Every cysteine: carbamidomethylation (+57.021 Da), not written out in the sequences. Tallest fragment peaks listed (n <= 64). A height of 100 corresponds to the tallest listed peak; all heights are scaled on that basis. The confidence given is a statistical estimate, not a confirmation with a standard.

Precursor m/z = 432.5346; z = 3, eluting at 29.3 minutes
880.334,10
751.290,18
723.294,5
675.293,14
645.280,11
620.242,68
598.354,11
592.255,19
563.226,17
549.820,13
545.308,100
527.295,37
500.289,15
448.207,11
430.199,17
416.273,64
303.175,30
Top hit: HFYDGMEIQR
Confidence: 0.99
Runners-up: nothing close
Calculated monoisotopic mass: 1294.5765 Da
Mass error: +4.2 ppm
Matched intensity: 68%
Bonds covered: 6 of 9
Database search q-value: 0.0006
Neutral mass: 1294.582 Da
Residues the ladder does not order: H1-Y3, Q9-R10
Fragment annotation: y_2 303.175, b_3 448.207, y_4-H2O 527.295, y_4 545.308, b_4 563.226, a_5 592.255, b_5 620.242, a_6 723.294, b_6 751.290, b_7 880.334

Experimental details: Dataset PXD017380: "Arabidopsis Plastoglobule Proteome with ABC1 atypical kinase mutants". Species sampled: Arabidopsis thaliana. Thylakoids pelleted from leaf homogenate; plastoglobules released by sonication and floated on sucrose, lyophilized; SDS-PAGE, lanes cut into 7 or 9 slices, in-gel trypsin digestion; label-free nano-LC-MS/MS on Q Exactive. The sample: strain: Col-0; time: 2.5 weeks growth; medium: soil, 16 hour photoperiod. Proteins were proteolysed with trypsin. Note that the instrument was Q Exactive.